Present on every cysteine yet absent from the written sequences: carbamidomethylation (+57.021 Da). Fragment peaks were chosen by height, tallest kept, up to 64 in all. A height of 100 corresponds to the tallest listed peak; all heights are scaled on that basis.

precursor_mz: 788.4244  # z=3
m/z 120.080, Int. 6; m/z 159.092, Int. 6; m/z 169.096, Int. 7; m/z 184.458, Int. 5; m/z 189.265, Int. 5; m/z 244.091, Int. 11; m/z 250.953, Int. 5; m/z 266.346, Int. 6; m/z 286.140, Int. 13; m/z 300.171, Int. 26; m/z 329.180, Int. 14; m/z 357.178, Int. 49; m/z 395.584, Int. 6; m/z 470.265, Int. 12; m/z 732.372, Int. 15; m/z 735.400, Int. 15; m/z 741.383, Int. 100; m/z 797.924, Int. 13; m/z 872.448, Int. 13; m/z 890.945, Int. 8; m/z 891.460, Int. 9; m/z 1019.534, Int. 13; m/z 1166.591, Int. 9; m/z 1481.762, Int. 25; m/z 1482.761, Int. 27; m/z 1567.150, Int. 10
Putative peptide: LDGAILWIPAFFFHTSATVTR
Confidence: 99%
Precursor mass error: +1.7 ppm
Precursor neutral mass: 2362.251 Da
Peak annotations:
m/z 120.080: imm. F
m/z 159.092: imm. W
m/z 169.096: internal PA
m/z 244.091: internal DGA
m/z 286.140: b3
m/z 300.171: internal LW
m/z 329.180: a4
m/z 357.178: b4
m/z 470.265: b5
m/z 732.372: y13-18(2+)
m/z 735.400: y7
m/z 741.383: y13(2+)
m/z 797.924: y14(2+)
m/z 872.448: y8
m/z 890.945: y15(2+)
m/z 1019.534: y9
m/z 1166.591: y10
m/z 1481.762: y13
m/z 1482.761: y13+i

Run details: The sample was sourced from Homo sapiens. Protease used: trypsin. Fragmentation by HCD.